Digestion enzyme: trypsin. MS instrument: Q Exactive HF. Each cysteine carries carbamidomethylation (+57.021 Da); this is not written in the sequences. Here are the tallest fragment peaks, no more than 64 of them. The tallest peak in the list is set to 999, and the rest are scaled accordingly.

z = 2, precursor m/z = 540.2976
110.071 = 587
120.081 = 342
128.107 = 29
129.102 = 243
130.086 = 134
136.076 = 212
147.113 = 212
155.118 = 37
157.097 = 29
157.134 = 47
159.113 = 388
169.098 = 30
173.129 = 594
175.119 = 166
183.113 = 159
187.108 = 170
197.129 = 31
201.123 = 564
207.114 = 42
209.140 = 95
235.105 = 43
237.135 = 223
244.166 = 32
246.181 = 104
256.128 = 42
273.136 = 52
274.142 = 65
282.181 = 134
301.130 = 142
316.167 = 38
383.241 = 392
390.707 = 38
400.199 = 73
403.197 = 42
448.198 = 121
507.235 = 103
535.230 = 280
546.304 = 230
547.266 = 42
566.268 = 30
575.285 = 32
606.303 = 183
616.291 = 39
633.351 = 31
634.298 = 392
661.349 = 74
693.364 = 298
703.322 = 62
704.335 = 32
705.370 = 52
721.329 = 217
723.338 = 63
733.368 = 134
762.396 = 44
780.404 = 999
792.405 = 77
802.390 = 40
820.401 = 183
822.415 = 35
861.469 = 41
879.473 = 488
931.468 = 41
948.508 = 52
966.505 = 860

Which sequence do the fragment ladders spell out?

A neutral mass of 1078.581 Da follows from the precursor at m/z 540.2976 with charge 2+.

y series, read from the C-terminus, starting from water plus a proton (19.018):
y1 147.113: +128.095 = K
y2 246.181: +99.068 = V
y3 383.241: +137.060 = H
y4 546.304: +163.063 = Y
y6 780.404: +234.100 = a gap that may be A + Y, or F + S, or H + P (this step gives no order)
y7 879.473: +99.069 = V
y8 966.505: +87.032 = S
Remaining mass between the last y ion and MH+: 113.08 = L/I

These singly charged ions give only part of the sequence: LSV{234.100}YHVK. Each L may be isoleucine.

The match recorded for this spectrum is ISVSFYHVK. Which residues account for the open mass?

234.100: SF, 234.100 by calculation
Calculated mass 1078.581 Da; observed 1078.581 Da.

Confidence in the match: 0.99
Peak identities:
110.071: Imm-H
120.081: Imm-F
129.102: y1-H2O
130.086: y1-NH3
136.076: Imm-Y
147.113: y1
159.113: internal SV-CO
169.098: internal SV-H2O
173.129: a2
183.113: b2-H2O
187.108: internal SV
201.123: b2
209.140: internal HV-CO
237.135: internal HV
246.181: y2
256.128: internal SVS-H2O
273.136: internal YH-CO
274.142: internal SVS
282.181: b3-H2O
301.130: internal YH
383.241: y3
390.707: y6^2+
400.199: internal YHV
448.198: internal FYH
535.230: internal SFYH
546.304: y4
547.266: internal FYHV
762.396: y6-H2O
780.404: y6
861.469: y7-H2O
879.473: y7
966.505: y8